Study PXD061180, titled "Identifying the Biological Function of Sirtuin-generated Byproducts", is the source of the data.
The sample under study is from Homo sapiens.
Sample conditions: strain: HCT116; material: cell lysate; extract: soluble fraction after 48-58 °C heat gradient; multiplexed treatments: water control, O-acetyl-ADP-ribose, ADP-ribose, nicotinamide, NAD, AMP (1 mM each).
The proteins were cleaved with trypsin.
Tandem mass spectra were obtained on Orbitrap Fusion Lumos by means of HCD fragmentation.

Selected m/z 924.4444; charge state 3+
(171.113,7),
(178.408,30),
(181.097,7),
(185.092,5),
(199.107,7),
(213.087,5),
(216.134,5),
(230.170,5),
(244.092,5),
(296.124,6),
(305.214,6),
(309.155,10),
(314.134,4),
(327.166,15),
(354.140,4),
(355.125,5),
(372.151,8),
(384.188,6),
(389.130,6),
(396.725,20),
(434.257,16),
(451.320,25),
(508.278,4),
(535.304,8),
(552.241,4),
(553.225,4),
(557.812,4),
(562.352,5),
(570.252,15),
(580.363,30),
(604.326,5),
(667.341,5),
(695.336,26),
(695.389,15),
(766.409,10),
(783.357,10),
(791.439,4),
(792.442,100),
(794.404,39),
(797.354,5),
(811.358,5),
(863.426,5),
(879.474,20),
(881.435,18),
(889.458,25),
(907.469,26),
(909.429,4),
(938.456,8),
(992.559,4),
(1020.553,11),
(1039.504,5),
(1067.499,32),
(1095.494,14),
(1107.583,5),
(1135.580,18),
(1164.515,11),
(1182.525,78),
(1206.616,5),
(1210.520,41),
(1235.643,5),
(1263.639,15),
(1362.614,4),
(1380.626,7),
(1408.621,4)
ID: [+304.2071]-ETC[+57.0215]VSGEDPTQGADLS[+27.9949]PDEK[+304.2071]
Confidence: good, 90%
Elemental formula: C102[13C]14H185N25[15N]4O46S
Precursor mass error: +0.5 ppm
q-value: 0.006
Organism: Homo sapiens
Neutral mass: 2770.311 Da
Peak identities: 451.320 = y1, 580.363 = y2, 695.389 = y3, 792.442 = y4, 396.725 = y4 2+, 907.469 = y5, 1020.553 = y6, 1135.580 = y7, 1206.616 = y8, 1263.639 = y9, 434.257 = b1, 535.304 = b2, 695.336 = b3, 794.404 = b4, 881.435 = b5, 938.456 = b6, 1067.499 = b7, 1182.525 = b8, 1380.626 = b10, 562.352 = y2-H2O, 889.458 = y5-H2O, 863.426 = b5-H2O, 1164.515 = b8-H2O, 1362.614 = b10-H2O, 667.341 = a3, 766.409 = a4, 1039.504 = a7, 171.113 = internal PT-CO, 181.097 = internal PT-H2O, 185.092 = internal DP-CO, 199.107 = internal PT, 213.087 = internal DP, 244.092 = internal GAD, 296.124 = internal DPT-H2O, 309.155 = internal PTQ-H2O, 314.134 = internal DPT, 327.166 = internal PTQ, 372.151 = internal QGAD, 384.188 = internal PTQG, 389.130 = internal SGED, 570.252 = internal PTQGAD, 305.214 = intact tag